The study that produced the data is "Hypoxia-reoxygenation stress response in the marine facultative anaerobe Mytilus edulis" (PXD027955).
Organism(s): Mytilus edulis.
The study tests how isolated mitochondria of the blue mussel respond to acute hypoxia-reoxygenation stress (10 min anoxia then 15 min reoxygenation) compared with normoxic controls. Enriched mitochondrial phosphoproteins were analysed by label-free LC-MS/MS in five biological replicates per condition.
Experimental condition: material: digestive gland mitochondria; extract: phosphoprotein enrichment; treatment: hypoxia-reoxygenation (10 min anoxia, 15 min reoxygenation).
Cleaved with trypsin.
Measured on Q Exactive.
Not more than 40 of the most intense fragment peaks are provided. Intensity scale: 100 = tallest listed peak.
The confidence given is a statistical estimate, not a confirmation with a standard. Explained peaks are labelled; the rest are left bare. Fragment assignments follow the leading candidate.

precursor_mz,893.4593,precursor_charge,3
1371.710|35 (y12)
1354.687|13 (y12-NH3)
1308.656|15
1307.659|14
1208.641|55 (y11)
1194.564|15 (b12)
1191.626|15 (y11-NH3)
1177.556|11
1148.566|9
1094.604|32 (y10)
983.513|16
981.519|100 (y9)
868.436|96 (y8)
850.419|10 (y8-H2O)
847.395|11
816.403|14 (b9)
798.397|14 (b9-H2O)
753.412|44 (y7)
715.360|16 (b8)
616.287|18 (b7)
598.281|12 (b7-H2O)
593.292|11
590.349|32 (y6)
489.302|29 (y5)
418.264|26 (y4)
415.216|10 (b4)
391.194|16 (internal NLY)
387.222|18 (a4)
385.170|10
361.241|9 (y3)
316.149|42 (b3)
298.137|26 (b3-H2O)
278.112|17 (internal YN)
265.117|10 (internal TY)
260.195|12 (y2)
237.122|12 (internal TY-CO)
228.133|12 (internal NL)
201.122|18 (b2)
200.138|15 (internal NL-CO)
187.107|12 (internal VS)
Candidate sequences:
1. VTDVSGGVTYTNLYNLLDYTAGTLK: firm
Share of listed intensity explained: 89%; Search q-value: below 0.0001; Species: Mytilus edulis; Measured neutral mass: 2677.356 Da; Order not shown by the fragments: V1-T2, S5-G7, Y10-N12, L24-K25